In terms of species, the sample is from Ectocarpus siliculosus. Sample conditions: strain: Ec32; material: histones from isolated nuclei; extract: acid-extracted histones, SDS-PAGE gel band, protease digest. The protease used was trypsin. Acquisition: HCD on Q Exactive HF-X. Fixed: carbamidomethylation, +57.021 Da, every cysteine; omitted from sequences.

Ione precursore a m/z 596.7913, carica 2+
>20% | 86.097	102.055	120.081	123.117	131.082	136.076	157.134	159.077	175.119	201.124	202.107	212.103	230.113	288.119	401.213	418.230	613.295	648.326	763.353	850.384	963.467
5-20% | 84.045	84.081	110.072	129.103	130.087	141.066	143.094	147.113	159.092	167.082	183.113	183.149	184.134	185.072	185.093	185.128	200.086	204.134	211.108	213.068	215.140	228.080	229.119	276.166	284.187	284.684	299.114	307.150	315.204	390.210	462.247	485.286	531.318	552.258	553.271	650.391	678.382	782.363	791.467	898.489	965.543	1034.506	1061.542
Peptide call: ASALSDWWTR (0.99)
Mods: none
Precursor error: +0.6 ppm
Explained intensity: 45%
Bond coverage: 8 of 9
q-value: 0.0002
Precursor neutral mass: 1191.568 Da
Ions assigned: 175.119 = y1 +R | 276.166 = y2 +T | 462.247 = y3 +W | 648.326 = y4 +W | 763.353 = y5 +D | 850.384 = y6 +S | 963.467 = y7 +L | 1034.506 = y8 +A | 159.077 = b2 +AS | 230.113 = b3 +A | 141.066 = b2-H2O | 212.103 = b3-H2O | 131.082 = a2 | 157.134 = internal-AL-CO | 183.113 = internal-LS-H2O | 185.128 = internal-AL | 201.124 = internal-LS | 86.097 = Imm-L/I | 159.092 = Imm-W